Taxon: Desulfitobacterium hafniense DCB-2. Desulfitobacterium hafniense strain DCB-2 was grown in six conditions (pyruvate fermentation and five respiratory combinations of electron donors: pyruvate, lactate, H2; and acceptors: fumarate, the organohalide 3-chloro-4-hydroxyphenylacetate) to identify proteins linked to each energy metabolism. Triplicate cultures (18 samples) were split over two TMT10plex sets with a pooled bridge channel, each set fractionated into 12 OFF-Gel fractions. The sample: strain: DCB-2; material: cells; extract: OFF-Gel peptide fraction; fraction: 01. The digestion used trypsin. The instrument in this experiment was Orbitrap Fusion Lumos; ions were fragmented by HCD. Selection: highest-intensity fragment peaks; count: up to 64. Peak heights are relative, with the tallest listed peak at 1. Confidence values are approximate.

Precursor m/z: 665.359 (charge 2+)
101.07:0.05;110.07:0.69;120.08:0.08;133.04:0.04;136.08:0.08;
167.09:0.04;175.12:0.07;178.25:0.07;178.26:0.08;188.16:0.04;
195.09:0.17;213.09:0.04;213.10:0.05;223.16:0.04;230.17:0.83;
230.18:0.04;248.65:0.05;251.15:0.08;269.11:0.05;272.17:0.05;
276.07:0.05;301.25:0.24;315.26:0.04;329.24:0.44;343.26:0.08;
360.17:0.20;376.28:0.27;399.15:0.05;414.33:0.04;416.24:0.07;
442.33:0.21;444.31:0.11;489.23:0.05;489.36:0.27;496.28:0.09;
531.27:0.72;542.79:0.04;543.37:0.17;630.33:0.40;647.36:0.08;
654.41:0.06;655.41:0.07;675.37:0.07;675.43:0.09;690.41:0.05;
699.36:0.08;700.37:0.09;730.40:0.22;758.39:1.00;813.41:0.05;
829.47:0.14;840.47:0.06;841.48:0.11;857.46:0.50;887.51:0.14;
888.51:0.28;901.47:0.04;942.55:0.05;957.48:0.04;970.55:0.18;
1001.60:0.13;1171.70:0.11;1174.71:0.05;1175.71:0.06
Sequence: [+229.1629]-GEDVQVLHGF (confident, 98%)
Modified residues: a TMT 6/10/11-plex tag on the N-terminus
Molecular formula: C57[13C]4H93N14[15N]O18
Theoretical neutral mass: 1328.6928 Da
Backbone bonds with an ion: 6 of 9
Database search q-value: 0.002
Protein match: DUF1330 domain-containing protein (Dhaf_0517, B8FUT8)
Residues: 48-57
Species: Desulfitobacterium hafniense
Stretches of unproven order: G1-E2, H8-F10
Peak assignments:
101.07:0.05 [immonium Q];110.07:0.69 [immonium H];120.08:0.08 [immonium F];133.04:0.04 [?];136.08:0.08 [?];
167.09:0.04 [?];175.12:0.07 [?];178.25:0.07 [?];178.26:0.08 [?];188.16:0.04 [?];
195.09:0.17 [?];213.09:0.04 [?];213.10:0.05 [?];223.16:0.04 [?];230.17:0.83 [intact tag];
230.18:0.04 [?];248.65:0.05 [?];251.15:0.08 [?];269.11:0.05 [?];272.17:0.05 [?];
276.07:0.05 [?];301.25:0.24 [?];315.26:0.04 [?];329.24:0.44 [?];343.26:0.08 [?];
360.17:0.20 [y3];376.28:0.27 [?];399.15:0.05 [?];414.33:0.04 [?];416.24:0.07 [b2];
442.33:0.21 [?];444.31:0.11 [?];489.23:0.05 [?];489.36:0.27 [?];496.28:0.09 [?];
531.27:0.72 [b3];542.79:0.04 [?];543.37:0.17 [?];630.33:0.40 [b4];647.36:0.08 [?];
654.41:0.06 [?];655.41:0.07 [?];675.37:0.07 [?];675.43:0.09 [?];690.41:0.05 [?];
699.36:0.08 [?];700.37:0.09 [?];730.40:0.22 [a5];758.39:1.00 [b5];813.41:0.05 [?];
829.47:0.14 [a6];840.47:0.06 [?];841.48:0.11 [?];857.46:0.50 [b6];887.51:0.14 [?];
888.51:0.28 [?];901.47:0.04 [?];942.55:0.05 [a7];957.48:0.04 [?];970.55:0.18 [b7];
1001.60:0.13 [?];1171.70:0.11 [?];1174.71:0.05 [?];1175.71:0.06 [?]